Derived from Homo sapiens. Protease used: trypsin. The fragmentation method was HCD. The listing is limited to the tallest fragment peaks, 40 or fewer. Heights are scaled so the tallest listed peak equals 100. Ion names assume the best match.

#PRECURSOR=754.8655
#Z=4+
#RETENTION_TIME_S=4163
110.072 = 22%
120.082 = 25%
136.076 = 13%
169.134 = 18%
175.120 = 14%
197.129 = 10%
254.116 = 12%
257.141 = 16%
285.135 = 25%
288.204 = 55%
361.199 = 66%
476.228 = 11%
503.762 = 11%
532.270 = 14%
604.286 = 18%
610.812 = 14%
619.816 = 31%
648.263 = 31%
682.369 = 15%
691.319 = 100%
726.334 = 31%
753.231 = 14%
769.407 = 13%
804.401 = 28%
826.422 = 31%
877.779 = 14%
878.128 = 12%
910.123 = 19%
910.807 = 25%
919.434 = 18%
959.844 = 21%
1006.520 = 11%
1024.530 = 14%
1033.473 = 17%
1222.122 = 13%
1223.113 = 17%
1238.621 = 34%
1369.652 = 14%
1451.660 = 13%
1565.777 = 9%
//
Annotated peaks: {"y1": 175.12, "y2": 361.20, "y3": 476.23, "y4": 604.29, "y5": 691.32, "y6": 804.40, "y7": 919.43, "y8": 1033.47, "y12": 1451.66, "y12²⁺": 726.33, "b5": 682.37, "b6": 769.41, "b7": 826.42, "b9": 1024.53, "b11": 1238.62, "b11²⁺": 619.82, "b12": 1369.65, "b14": 1565.78, "b9-H2O": 1006.52, "b9-H2O²⁺": 503.76, "b11-H2O²⁺": 610.81, "internal PV-CO": 169.13, "internal PV": 197.13, "internal PSSFND": 648.26, "imm(F)": 120.08}
Possible peptides:
* RPLWESGPTVDMPVPSSFNDISQDWR, probability 99%
Elemental formula: C134H198N36O42S
Protein match: Beta-glucuronidase (GUSB, P08236)
Observed mass: 3015.433 Da
Order not fixed by the main ion series: R1-E5, P8-T9, V10-D11, P13-V14, P15-F18